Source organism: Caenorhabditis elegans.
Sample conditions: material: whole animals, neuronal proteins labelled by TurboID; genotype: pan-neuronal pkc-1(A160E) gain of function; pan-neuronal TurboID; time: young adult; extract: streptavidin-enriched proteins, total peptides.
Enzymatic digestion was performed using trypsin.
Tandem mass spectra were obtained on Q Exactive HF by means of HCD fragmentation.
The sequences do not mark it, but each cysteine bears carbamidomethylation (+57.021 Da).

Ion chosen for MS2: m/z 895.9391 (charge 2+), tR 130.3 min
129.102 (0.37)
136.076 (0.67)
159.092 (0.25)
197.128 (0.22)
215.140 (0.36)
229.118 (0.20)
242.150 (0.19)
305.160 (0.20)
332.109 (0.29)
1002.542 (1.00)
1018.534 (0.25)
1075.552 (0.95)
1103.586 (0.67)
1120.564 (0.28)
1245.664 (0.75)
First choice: TDDLGWTPLMIASSAGR
Confidence: tentative, 60%
Peak labels: 1002.542: y10, 1103.586: y11, 332.109: b3, 159.092: imm. W